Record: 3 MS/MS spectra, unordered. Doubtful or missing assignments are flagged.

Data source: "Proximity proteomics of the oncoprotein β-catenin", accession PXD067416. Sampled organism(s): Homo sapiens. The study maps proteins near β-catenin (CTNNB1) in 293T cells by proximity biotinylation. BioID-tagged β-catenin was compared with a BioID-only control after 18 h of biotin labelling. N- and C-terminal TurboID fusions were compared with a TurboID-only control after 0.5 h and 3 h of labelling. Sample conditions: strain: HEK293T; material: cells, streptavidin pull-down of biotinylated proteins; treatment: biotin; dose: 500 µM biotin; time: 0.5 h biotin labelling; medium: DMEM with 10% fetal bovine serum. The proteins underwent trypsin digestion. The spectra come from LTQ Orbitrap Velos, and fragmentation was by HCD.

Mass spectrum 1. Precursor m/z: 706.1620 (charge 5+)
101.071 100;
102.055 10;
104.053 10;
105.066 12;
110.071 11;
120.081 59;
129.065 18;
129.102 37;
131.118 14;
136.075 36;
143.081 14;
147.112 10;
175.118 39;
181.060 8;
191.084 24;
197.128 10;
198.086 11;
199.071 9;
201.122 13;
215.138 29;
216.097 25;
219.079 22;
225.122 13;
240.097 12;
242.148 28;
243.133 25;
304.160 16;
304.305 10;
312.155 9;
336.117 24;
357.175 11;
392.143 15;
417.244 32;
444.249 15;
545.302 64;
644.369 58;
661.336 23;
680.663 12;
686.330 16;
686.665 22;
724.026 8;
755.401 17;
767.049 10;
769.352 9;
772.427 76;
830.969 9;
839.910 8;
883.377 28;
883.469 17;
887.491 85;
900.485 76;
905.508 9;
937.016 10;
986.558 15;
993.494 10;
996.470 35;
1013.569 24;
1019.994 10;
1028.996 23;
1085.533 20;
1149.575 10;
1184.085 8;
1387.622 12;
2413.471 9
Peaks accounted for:
  101.071 immonium Q
  102.055 immonium E
  104.053 immonium M
  110.071 immonium H
  175.118 y_1
  191.084 a_2
  198.086 int NT-H2O
  201.122 int LS
  215.138 int LE-CO
  216.097 int NT
  219.079 b_2
  225.122 int LE-H2O
  242.148 int LQ
  243.133 int LE
  304.160 y_2
  417.244 y_3
  444.249 int LSKD
  545.302 y_4
  644.369 y_5
  686.330 b_18(3+)
  686.665 b_18(3+) iso1
  724.026 b_19(3+)
  755.401 y_6-NH3
  772.427 y_6
  900.485 y_7
  1013.569 y_8
  1019.994 b_18-H2O(2+)
  1028.996 b_18(2+)
  1085.533 b_19(2+)
  1149.575 b_20(2+)
  1184.085 b_21-H2O(2+)
Interpretation: SMLSKDNTVHDLRQQMTALQSQLQQVQLER isolated at M+1 [0.75] or SMLSKDNTVHDLRQQMTALQSQ[Deamidated]LQQVQLER [0.10]
Deamidation and a 13C precursor both add about 1 Da.
Protein's organism: Homo sapiens

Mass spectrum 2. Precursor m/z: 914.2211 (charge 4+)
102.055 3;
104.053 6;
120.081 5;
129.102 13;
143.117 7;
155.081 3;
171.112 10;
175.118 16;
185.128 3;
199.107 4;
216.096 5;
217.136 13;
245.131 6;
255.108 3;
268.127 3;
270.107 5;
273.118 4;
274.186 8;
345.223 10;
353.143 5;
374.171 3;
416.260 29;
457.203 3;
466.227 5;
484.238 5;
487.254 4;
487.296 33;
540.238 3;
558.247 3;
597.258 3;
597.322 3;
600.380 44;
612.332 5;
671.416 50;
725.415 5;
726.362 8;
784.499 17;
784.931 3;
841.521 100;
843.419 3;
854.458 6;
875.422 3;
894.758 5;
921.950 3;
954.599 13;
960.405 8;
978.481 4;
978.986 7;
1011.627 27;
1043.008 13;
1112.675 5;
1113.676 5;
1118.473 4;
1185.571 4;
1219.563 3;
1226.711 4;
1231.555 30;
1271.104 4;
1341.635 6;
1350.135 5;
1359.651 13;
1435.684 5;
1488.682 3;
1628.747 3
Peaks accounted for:
  102.055 immonium E
  104.053 immonium M
  143.117 int GI-CO
  155.081 int PG
  171.112 int GI
  175.118 y_1
  185.128 int LA
  199.107 int PT
  216.096 int NT
  217.136 a_2
  245.131 b_2
  255.108 int GNT-H2O
  270.107 int PGD
  273.118 int GNT
  274.186 y_2
  345.223 y_3
  374.171 b_3
  416.260 y_4
  457.203 int PTSGN
  484.238 int PGDTI
  487.296 y_5
  558.247 int PTSGNT
  597.322 int PGDTII
  600.380 y_6
  671.416 y_7
  784.499 y_8
  784.931 y_17(2+)
  841.521 y_9
  921.950 b_17(2+)
  954.599 y_10
  960.405 b_8
  978.481 b_18(2+)
  978.986 b_18(2+) iso1
  1011.627 y_11
  1043.008 b_19(2+)
  1112.675 y_12
  1113.676 y_12 iso1
  1118.473 b_10
  1185.571 b_22(2+)
  1226.711 y_13
  1231.555 b_11
  1271.104 b_24(2+)
  1341.635 b_12-H2O
  1350.135 b_26(2+)
  1359.651 b_12
  1628.747 b_15
Interpretation: MIEDAERDGTLKPGDTIIEPTSGNTGIGLALAAAVR isolated at M+1 [0.90]
Modifications: none; Formula: C155H262N44O55S; Theoretical neutral mass: 3651.8778 Da; Protein's organism: Homo sapiens

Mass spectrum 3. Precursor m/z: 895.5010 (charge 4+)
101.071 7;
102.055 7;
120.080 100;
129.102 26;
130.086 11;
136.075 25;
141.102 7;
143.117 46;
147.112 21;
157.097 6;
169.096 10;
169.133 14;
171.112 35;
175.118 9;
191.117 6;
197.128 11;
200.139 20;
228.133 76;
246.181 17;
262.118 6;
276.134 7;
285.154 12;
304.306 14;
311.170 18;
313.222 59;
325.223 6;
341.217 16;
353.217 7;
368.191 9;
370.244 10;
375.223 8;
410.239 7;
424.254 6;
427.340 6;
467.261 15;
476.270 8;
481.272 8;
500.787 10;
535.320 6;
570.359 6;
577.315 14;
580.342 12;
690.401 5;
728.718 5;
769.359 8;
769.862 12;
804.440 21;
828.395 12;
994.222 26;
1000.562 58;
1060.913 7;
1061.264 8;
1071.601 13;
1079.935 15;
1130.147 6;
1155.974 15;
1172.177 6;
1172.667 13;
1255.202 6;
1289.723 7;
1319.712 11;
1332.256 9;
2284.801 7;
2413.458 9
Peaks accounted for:
  102.055 immonium E
  120.080 immonium F
  129.102 y_1-H2O
  130.086 y_1-NH3
  141.102 int AP-CO
  143.117 a_2
  147.112 y_1
  157.097 int VG
  169.096 int AP
  169.133 int VP-CO
  171.112 b_2
  197.128 int VP
  200.139 a_3
  228.133 b_3
  246.181 y_2
  285.154 int GGIG
  311.170 int PVN
  313.222 a_4
  341.217 b_4
  353.217 int VPVG
  375.223 y_3
  424.254 int PVNI
  476.270 y_4
  481.272 b_6-H2O
  500.787 y_9(2+)
  577.315 y_5
  580.342 b_7-H2O
  690.401 y_6
  804.440 y_7
  994.222 y_28(3+)
  1000.562 y_9
  1071.601 y_10
  1079.935 y_31(3+)
  1130.147 b_23(2+)
  1289.723 b_26(2+)
  1319.712 y_12
Interpretation: IGGIGTVPVGRVETGILRPGMVVTFAPVNITTEVK isolated at M+1 [0.40]